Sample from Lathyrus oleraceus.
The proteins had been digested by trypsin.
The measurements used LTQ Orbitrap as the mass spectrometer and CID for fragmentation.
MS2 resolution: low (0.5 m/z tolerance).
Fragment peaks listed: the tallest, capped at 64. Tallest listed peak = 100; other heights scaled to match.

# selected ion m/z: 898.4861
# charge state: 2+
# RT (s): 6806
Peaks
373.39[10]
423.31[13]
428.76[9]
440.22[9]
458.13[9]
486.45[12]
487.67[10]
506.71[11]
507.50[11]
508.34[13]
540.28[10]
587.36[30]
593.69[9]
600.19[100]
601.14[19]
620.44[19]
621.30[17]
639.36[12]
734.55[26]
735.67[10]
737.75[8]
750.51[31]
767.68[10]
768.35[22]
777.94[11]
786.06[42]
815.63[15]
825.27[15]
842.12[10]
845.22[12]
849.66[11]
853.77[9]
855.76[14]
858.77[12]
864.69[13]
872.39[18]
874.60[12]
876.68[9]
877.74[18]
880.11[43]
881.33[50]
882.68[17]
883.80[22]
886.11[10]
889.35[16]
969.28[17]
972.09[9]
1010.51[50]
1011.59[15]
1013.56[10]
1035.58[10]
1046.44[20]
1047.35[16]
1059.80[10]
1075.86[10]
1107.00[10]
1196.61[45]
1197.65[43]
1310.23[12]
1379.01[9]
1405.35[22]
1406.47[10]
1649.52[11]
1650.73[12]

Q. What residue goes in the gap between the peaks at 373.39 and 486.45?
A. A residue mass of 113.08, that of leucine or isoleucine (L/I), matches the observed gap of 113.06.

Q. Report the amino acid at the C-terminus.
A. Lysine [K].

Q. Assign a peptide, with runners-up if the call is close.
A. (pyro)-QNPNYSVLFYTIILK [0.99]

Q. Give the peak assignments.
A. 373.39: y3 | 486.45: y4 | 587.36: y5 | 600.19: b5 | 601.14: b5 isotope | 750.51: y6 | 768.35: b7-H2O | 786.06: y13^2+ or b7 | 881.33: b8-H2O | 889.35: precursor-H2O^2+ | 1010.51: y8 | 1011.59: y8 isotope | 1046.44: b9 | 1047.35: b9 isotope | 1196.61: y10

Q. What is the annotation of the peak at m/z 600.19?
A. m/z: 600.19 | Ion: b5 | Description: the first 5 residues (QNPNY), charge 1+

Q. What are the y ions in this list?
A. y3, y4, y5, y6, y8 and y10.

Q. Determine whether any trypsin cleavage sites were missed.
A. None present.

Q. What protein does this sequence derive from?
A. Globin domain-containing protein (KIW84_021276, A0A9D5B8E5, Pisum sativum), residues 20 to 34.